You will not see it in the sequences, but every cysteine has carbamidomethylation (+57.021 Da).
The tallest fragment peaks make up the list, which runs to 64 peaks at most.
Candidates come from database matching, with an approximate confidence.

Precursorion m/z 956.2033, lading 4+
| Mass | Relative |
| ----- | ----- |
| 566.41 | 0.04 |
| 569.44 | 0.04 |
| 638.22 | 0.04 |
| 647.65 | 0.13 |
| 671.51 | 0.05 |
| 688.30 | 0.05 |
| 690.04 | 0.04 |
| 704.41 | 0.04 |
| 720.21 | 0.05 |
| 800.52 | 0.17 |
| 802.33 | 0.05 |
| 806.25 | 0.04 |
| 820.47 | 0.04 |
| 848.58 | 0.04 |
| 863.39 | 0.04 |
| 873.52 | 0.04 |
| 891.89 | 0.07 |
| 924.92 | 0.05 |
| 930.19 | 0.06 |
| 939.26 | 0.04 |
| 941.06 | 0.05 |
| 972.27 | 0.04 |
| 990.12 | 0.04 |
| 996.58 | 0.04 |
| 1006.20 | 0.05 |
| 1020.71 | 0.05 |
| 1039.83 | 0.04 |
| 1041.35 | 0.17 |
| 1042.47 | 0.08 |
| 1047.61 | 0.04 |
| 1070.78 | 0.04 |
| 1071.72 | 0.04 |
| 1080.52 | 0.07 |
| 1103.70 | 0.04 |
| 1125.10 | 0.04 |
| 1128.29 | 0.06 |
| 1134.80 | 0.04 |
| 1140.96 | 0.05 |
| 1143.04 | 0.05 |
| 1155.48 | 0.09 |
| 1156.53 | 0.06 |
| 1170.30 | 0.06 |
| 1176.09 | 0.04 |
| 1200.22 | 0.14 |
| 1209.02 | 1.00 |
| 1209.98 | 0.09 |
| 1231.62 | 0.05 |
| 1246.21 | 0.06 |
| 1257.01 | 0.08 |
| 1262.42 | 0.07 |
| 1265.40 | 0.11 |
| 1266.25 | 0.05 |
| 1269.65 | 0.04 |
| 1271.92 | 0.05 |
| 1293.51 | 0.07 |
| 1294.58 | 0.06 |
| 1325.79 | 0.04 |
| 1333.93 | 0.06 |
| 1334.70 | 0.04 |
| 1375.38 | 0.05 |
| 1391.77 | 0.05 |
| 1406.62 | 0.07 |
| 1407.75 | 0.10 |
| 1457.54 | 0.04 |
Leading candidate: ETITEFVCQNALPNQSTYELTNLNPNTYYEVR
Conf.: 60%
Also possible: none close
Neutral mass: 3820.784 Da
Assigned peaks:
647.65  b11++
802.33  b7-H2O
820.47  b7
1041.35  y8
1042.47  y8 13C
1155.48  y9
1156.53  y9 13C
1209.02  y20++
1265.40  y21++
1293.51  b11
1294.58  b11 13C
1406.62  b12

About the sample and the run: Sample species: Magallana gigas. Conditions of this sample: material: gill mitochondria; extract: phosphoprotein-enriched mitochondrial proteins. Enzyme: trypsin. Fragment m/z values are accurate only to about 0.5.